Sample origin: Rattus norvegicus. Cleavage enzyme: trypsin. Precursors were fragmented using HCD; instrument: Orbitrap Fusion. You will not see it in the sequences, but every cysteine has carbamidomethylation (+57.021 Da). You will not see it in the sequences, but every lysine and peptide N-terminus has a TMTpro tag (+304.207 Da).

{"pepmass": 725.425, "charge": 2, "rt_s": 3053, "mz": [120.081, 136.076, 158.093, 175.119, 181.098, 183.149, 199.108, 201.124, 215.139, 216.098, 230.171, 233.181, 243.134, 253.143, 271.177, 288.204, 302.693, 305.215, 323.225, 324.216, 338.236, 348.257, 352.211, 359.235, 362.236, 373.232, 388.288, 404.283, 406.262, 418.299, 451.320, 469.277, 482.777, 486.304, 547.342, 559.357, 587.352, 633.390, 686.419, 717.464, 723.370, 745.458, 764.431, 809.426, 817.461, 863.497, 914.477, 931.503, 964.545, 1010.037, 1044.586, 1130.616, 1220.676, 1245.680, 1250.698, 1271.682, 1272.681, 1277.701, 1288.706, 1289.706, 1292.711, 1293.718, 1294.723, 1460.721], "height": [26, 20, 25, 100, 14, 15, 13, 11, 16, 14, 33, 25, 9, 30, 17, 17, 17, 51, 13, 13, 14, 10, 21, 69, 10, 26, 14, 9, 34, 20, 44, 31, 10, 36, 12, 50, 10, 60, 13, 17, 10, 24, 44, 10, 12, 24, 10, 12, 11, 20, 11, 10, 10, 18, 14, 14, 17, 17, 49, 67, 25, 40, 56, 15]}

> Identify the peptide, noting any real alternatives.
TLNMVTPTLR
Confidence: 99%

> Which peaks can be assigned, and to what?
y1-NH3+ 158.093
y1+ 175.119
y2-NH3+ 271.177
y2+ 288.204
whole tag 305.215
b1+ 406.262
y4-NH3+ 469.277
y4+ 486.304
y5+ 587.352
b3+ 633.390
y6+ 686.419
b4+ 764.431
y7+ 817.461
b5+ 863.497
y8-NH3+ 914.477
y8+ 931.503
b6+ 964.545
y9+ 1044.586